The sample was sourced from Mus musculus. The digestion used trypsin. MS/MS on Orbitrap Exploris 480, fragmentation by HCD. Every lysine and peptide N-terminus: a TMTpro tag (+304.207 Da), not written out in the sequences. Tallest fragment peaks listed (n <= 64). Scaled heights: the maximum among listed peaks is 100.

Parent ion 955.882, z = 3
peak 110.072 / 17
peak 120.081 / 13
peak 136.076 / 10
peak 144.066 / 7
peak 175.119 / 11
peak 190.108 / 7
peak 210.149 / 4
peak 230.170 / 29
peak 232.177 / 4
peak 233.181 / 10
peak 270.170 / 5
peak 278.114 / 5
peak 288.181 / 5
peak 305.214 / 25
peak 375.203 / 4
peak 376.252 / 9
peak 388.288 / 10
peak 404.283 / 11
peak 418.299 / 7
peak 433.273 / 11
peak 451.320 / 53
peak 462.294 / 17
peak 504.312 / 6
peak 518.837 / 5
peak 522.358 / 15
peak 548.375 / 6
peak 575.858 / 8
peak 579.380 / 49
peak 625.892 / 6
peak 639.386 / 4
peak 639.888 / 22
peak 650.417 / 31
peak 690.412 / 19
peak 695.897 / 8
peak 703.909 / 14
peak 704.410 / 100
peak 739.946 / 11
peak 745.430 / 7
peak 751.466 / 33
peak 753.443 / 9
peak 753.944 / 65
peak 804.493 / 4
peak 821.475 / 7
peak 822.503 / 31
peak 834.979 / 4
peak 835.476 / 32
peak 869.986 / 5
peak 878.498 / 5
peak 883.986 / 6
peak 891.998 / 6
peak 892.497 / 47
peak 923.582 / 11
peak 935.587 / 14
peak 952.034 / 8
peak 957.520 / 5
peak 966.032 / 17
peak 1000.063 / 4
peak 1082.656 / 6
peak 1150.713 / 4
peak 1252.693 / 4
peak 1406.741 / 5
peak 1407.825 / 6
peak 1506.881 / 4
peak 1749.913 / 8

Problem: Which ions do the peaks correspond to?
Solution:
120.081	imm F
136.076	imm Y
278.114	internal YN
305.214	cleaved tag
375.203	internal NFL
376.252	b1
451.320	y1
462.294	b3^2
518.837	b4^2
522.358	y2
575.858	b5^2
579.380	y3
639.888	b6^2
650.417	y4
695.897	b7-NH3^2
704.410	b7^2
745.430	b8-NH3^2
751.466	y5
753.944	b8^2
804.493	y6-H2O
822.503	y6
835.476	b9^2
883.986	b10-NH3^2
892.497	b10^2
923.582	b3
935.587	y7
957.520	b11-NH3^2
966.032	b11^2
1082.656	y8
1150.713	b5
1506.881	b8

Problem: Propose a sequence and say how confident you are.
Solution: AKDINQEVYNFLATAGAK
Est. probability: 99%